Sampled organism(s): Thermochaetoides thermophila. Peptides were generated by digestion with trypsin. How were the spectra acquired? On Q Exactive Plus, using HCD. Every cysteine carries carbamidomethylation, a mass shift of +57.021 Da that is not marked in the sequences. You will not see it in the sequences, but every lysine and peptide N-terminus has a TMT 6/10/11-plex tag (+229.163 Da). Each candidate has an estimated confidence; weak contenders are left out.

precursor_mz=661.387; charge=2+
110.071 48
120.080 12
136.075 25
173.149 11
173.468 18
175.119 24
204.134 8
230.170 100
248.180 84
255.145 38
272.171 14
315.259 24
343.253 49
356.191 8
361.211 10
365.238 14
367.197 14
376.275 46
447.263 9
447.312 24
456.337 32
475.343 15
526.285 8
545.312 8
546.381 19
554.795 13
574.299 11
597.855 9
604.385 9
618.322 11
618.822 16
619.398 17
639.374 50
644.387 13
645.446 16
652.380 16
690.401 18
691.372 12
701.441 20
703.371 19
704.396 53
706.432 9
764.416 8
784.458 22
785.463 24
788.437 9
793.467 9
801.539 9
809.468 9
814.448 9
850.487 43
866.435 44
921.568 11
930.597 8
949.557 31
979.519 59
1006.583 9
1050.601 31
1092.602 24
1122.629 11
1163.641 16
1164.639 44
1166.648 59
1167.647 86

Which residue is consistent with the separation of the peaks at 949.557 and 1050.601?
The interval measures 101.044 and matches threonine (T), residue mass 101.048.

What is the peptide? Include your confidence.
LLYSSGVTPR
Probability: 0.99

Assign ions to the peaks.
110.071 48 n/a
120.080 12 n/a
136.075 25 Y immonium
173.149 11 n/a
173.468 18 n/a
175.119 24 y1
204.134 8 n/a
230.170 100 cleaved tag
248.180 84 n/a
255.145 38 y2-NH3
272.171 14 y2
315.259 24 a1
343.253 49 b1
356.191 8 y3-NH3
361.211 10 n/a
365.238 14 n/a
367.197 14 n/a
376.275 46 n/a
447.263 9 n/a
447.312 24 n/a
456.337 32 b2
475.343 15 n/a
526.285 8 n/a
545.312 8 n/a
546.381 19 n/a
554.795 13 n/a
574.299 11 n/a
597.855 9 n/a
604.385 9 n/a
618.322 11 n/a
618.822 16 n/a
619.398 17 b3
639.374 50 n/a
644.387 13 n/a
645.446 16 n/a
652.380 16 parent-H2O++
690.401 18 n/a
691.372 12 n/a
701.441 20 n/a
703.371 19 y7
704.396 53 n/a
706.432 9 b4
764.416 8 n/a
784.458 22 n/a
785.463 24 n/a
788.437 9 n/a
793.467 9 b5
801.539 9 n/a
809.468 9 n/a
814.448 9 n/a
850.487 43 b6
866.435 44 y8
921.568 11 n/a
930.597 8 n/a
949.557 31 b7
979.519 59 y9
1006.583 9 n/a
1050.601 31 b8
1092.602 24 n/a
1122.629 11 n/a
1163.641 16 n/a
1164.639 44 n/a
1166.648 59 n/a
1167.647 86 n/a

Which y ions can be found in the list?
y1, y2, y7, y8 and y9.

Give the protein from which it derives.
Hydrolase-like protein (CTHT_0058600, G0SCW4, Chaetomium thermophilum), residues 152 to 161.